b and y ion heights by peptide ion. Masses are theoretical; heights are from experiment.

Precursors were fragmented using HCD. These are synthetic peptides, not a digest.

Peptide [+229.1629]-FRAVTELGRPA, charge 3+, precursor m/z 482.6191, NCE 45
172.108 12 "y3^2+" / 187.108 100 "y2" / 267.173 38 "b2^2+" / 302.692 6 "b3^2+"
343.209 3 "y3" / 352.226 3 "b4^2+" / 377.239 22 "b1" / 400.230 29 "y4"
402.750 9 "b5^2+" / 457.259 2 "y9^2+" / 467.271 49 "b6^2+" / 513.314 35 "y5"
523.813 7 "b7^2+" / 533.340 3 "b2" / 535.309 2 "y10^2+" / 552.324 11 "b8^2+"
604.377 2 "b3" / 642.357 17 "y6" / 703.445 1 "b4" / 743.405 24 "y7"
804.493 1 "b5" / 842.473 9 "y8" / 913.510 8 "y9" / 933.536 7 "b6"
1046.620 1 "b7" / 1103.641 3 "b8"

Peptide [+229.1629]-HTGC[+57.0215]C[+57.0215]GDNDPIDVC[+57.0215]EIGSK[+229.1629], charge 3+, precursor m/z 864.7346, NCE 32
367.229 7 "b1" / 376.276 42 "y1" / 423.183 3 "b5^2+" / 451.694 3 "b6^2+"
463.308 23 "y2" / 468.277 7 "b2" / 509.208 13 "b7^2+" / 520.329 100 "y3"
525.298 5 "b3" / 566.229 8 "b8^2+" / 623.743 92 "b9^2+" / 633.413 40 "y4"
672.269 19 "b10^2+" / 673.863 4 "y10^2+" / 685.329 7 "b4" / 728.811 6 "b11^2+"
762.456 28 "y5" / 786.324 54 "b12^2+" / 835.859 8 "b13^2+" / 922.487 49 "y6"
1017.408 12 "b7" / 1021.555 18 "y7" / 1131.451 13 "b8" / 1136.582 25 "y8"
1246.478 53 "b9" / 1346.719 9 "y10"

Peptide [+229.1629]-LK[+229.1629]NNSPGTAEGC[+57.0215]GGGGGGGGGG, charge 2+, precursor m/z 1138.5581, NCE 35
343.254 31 "b1" / 361.147 42 "y6" / 475.190 40 "y8" / 532.211 28 "y9"
589.232 58 "y10" / 700.512 49 "b2" / 764.430 36 "b11^2+" / 806.285 49 "y12"
814.555 40 "b3" / 844.446 43 "b12^2+" / 872.956 37 "b13^2+" / 901.467 42 "b14^2+"
928.598 100 "b4" / 929.978 42 "b15^2+" / 958.488 78 "b16^2+" / 986.999 42 "b17^2+"
1044.021 36 "b19^2+" / 1072.531 44 "b20^2+" / 1169.704 43 "b7" / 1261.486 79 "y17"
1470.832 89 "b10"

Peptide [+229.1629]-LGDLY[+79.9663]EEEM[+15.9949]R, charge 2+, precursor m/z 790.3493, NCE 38
175.119 52 "y1" / 322.154 16 "y2" / 343.254 42 "b1" / 400.276 15 "b2"
451.197 7 "y3" / 515.303 100 "b3" / 580.240 3 "y4" / 628.387 32 "b4"
871.416 23 "b5" / 1000.459 24 "b6" / 1065.396 3 "y7" / 1129.502 25 "b7"
1237.444 3 "y9" / 1258.544 22 "b8" / 1405.580 2 "b9"

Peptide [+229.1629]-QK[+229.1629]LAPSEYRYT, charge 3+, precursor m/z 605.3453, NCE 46
120.066 7 "y1" / 283.129 12 "y2" / 358.247 93 "b2^2+" / 414.789 76 "b3^2+"
439.230 8 "y3" / 450.308 100 "b4^2+" / 498.834 8 "b5^2+" / 542.350 35 "b6^2+"
602.293 48 "y4" / 606.871 34 "b7^2+" / 688.403 6 "b8^2+" / 715.487 19 "b2"
728.904 3 "y10^2+" / 731.336 4 "y5" / 818.368 8 "y6" / 828.571 9 "b3"
899.608 9 "b4" / 915.421 23 "y7" / 986.458 12 "y8" / 1099.542 8 "y9"

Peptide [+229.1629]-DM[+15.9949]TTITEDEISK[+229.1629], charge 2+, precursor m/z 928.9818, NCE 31
345.197 62 "b1" / 376.276 50 "y1" / 463.308 75 "y2" / 576.392 50 "y3"
694.328 25 "b4" / 705.434 100 "y4" / 807.412 50 "b5" / 820.461 38 "y5"
949.504 38 "y6" / 1050.552 88 "y7" / 1152.529 50 "b8" / 1163.636 12 "y8"
1264.683 38 "y9" / 1281.572 25 "b9" / 1365.731 12 "y10" / 1394.656 38 "b10"

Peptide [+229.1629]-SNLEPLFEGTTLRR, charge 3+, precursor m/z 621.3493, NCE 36
175.119 27 "y1" / 222.656 1 "y3^2+" / 273.180 2 "y4^2+" / 317.202 4 "b1"
323.703 2 "y5^2+" / 331.220 2 "y2" / 352.214 30 "y6^2+" / 416.735 4 "y7^2+"
431.245 21 "b2" / 444.304 2 "y3" / 490.270 9 "y8^2+" / 544.329 34 "b3"
546.812 1 "y9^2+" / 595.338 43 "y10^2+" / 646.399 4 "y5" / 659.859 2 "y11^2+"
673.372 100 "b4" / 703.421 12 "y6" / 716.401 4 "y12^2+" / 770.425 6 "b5"
773.423 5 "y13^2+" / 832.464 9 "y7" / 844.464 16 "b13^2+" / 883.509 25 "b6"
979.532 8 "y8" / 1030.577 5 "b7" / 1092.616 2 "y9" / 1159.620 6 "b8"
1189.669 6 "y10" / 1216.641 1 "b9" / 1318.711 1 "y11" / 1531.821 1 "b12"